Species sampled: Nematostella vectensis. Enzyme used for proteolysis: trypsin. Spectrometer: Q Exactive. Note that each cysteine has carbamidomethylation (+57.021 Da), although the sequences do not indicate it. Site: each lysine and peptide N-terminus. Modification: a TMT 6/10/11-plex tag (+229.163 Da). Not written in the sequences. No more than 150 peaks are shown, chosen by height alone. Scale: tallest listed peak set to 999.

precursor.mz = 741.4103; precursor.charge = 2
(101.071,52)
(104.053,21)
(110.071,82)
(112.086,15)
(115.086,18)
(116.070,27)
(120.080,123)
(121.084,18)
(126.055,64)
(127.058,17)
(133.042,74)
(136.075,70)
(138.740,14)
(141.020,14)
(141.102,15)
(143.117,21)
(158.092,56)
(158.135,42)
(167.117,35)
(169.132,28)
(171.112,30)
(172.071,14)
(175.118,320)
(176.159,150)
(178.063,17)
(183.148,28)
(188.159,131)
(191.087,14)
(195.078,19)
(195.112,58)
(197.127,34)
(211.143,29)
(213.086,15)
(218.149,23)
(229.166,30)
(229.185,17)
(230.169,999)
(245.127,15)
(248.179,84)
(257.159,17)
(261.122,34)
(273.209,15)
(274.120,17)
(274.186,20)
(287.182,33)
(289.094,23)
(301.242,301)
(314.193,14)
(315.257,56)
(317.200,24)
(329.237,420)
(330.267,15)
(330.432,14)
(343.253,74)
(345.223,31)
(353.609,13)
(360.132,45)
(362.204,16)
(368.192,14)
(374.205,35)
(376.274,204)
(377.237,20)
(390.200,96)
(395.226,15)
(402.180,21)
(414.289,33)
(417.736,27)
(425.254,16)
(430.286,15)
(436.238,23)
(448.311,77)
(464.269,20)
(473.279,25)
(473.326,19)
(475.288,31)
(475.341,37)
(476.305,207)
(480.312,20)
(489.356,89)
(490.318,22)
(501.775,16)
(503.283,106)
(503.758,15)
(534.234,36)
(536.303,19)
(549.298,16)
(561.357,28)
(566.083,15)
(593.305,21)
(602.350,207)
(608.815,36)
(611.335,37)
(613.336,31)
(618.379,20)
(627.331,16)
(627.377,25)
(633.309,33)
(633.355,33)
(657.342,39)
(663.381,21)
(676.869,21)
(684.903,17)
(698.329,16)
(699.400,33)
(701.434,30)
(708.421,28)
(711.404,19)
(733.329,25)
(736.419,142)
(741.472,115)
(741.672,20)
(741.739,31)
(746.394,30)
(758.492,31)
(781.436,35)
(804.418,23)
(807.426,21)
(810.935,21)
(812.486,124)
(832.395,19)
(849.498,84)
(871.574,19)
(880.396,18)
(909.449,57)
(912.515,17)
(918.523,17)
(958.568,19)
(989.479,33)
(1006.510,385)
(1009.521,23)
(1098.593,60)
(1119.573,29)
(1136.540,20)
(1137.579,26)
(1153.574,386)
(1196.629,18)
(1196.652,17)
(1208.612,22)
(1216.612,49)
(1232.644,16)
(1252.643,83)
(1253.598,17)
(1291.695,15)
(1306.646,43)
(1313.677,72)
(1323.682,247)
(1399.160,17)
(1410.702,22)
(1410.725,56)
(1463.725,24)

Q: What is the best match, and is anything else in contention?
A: VFPYLCQAVR
Conf.: near certain, 99%

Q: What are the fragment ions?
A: 175.118 -> y1 +R, 274.186 -> y2 +V, 345.223 -> y3 +A, 473.279 -> y4 +Q, 633.309 -> y5 +C, 746.394 -> y6 +L, 909.449 -> y7 +Y, 1006.510 -> y8 +P, 503.758 -> y8++, 1153.574 -> y9 +F, 329.237 -> b1 +V, 476.305 -> b2 +F, 736.419 -> b4 +PY, 849.498 -> b5 +L, 1009.521 -> b6 +C, 1137.579 -> b7 +Q, 1208.612 -> b8 +A, 158.092 -> y1-NH3, 257.159 -> y2-NH3, 989.479 -> y8-NH3, 1136.540 -> y9-NH3, 1119.573 -> b7-H2O, 301.242 -> a1, 448.311 -> a2, 708.421 -> a4, 360.132 -> internal CQA, 374.205 -> internal PYL, 402.180 -> internal LCQ, 534.234 -> internal PYLC, 733.329 -> internal PYLCQA, 101.071 -> Q immonium, 112.086 -> R-NH3 immonium, 120.080 -> F immonium, 133.042 -> C(cam) immonium, 136.075 -> Y immonium, 230.169 -> tag ion, 121.084 -> F immonium iso1

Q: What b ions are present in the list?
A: b1, b2, b4, b5, b6, b7 and b8.

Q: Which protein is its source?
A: DNA replication licensing factor MCM6 (NEMVEDRAFT_v1g192492, A7SQR1), residues 80 to 89.

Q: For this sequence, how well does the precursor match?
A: Referenced to the computed m/z of 741.4104, the error is -0.2 ppm.

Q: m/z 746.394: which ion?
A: At m/z 746.394 the ion is y6, which denotes the last 6 residues (LCQAVR), charge 1+.